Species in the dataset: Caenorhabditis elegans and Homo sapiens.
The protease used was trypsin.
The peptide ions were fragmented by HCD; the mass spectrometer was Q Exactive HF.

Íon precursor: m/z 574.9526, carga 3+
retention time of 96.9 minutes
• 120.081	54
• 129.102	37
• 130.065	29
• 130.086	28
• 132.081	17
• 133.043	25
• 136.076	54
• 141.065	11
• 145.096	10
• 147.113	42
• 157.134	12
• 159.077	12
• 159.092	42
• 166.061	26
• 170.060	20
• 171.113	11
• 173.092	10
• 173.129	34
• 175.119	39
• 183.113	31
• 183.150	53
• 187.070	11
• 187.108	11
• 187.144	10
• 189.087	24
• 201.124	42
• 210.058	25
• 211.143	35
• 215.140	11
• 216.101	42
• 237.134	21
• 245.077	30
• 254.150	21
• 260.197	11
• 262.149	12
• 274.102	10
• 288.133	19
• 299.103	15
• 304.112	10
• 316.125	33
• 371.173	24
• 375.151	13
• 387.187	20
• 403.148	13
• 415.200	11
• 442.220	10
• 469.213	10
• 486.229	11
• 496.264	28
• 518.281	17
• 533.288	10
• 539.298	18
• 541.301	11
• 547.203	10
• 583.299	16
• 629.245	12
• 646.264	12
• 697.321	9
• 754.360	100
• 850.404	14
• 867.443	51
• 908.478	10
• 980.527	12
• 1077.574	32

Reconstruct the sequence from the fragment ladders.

In neutral form, the 3+ precursor at m/z 574.9526 has a mass of 1721.836 Da.

Series: y; read from: C-terminus; start: water plus a proton (19.018):
y1 175.119: +156.101 = R
y2 262.149: +87.030 = S
y4 496.264: +234.115 = possibly A + Y, or F + S, or H + P
y5 583.299: +87.035 = S
y7 754.360: +171.061 = possibly G + N
y8 867.443: +113.083 = L/I
y9 980.527: +113.084 = L/I
y10 1077.574: +97.047 = P
Gap between the last y ion and the whole peptide (MH+): 645.27 = unidentified residues

With a proton (1.007) as the starting point, the b ladder from the N-terminus reads:
b2 316.125: +315.118 = possibly E + W
b3 415.200: +99.075 = V
b4 486.229: +71.029 = A
b5 646.264: +160.035 = C(+57.02)

That gives (315.118 Da)VAC[Carbamidomethyl]PLL(171.061 Da)S(234.115 Da)SR; these steps do not settle the rest. Mass does not tell L from I, so L stands for either.

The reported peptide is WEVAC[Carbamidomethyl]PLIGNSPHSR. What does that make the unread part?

WE accounts for the 315.118 gap (calc. 315.122).
GN accounts for the 171.061 gap (calc. 171.064).
PH accounts for the 234.115 gap (calc. 234.112).
Total: 1721.831 Da calculated, 1721.836 Da from the precursor.

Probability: 99%
Annotated peaks:
175.119 → y1
262.149 → y2
496.264 → y4
583.299 → y5
754.360 → y7
867.443 → y8
980.527 → y9
1077.574 → y10
539.298 → y10^2
316.125 → b2
415.200 → b3
486.229 → b4
646.264 → b5
850.404 → y8-NH3
288.133 → a2
371.173 → int. C[Carbamidomethyl]PL
133.043 → immonium C(cam)
159.092 → immonium W